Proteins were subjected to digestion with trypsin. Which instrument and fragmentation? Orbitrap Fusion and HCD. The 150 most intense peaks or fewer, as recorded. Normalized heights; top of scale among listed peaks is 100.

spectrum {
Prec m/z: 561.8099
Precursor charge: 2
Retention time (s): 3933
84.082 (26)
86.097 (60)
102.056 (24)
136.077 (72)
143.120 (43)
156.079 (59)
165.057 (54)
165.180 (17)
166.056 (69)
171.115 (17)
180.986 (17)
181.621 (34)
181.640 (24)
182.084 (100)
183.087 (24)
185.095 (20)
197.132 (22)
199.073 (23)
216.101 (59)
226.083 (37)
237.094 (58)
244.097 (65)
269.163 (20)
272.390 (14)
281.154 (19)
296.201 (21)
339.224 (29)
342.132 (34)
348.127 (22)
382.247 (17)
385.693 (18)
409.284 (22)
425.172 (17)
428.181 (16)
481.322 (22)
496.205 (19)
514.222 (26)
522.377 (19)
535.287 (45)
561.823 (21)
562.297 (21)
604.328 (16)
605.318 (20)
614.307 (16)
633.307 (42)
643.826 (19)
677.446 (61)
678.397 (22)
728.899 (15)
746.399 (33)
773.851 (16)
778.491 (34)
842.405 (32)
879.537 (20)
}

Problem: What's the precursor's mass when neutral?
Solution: M = (m/z − 1.00728) × 2 = 1121.605 Da.

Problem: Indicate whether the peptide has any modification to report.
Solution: The answer is no.

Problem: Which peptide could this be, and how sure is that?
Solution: NETTPVVLLH
Reliability: very strong

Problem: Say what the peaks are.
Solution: 86.097 (immonium L/I) | 102.056 (immonium E) | 156.079 (y1) | 216.101 (a2) | 226.083 (b2-H2O) | 244.097 (b2) | 269.163 (y2) | 296.201 (int PVV) | 339.224 (y6++) | 382.247 (y3) | 409.284 (int PVVL) | 428.181 (b4-H2O) | 481.322 (y4) | 677.446 (y6) | 778.491 (y7) | 879.537 (y8)

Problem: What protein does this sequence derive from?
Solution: F16A14.4 (Q9LMH4), residues 395 to 404; number of other genes with the same peptide: 2.

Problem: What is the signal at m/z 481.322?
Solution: The ion observed at m/z 481.322 is y4. It represents the last 4 residues (VLLH), charge 1+.

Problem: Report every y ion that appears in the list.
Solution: y1, y2, y3, y4, y6, y7 and y8.

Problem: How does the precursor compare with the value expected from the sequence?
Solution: Theoretical m/z 561.8113; mass error -2.5 ppm.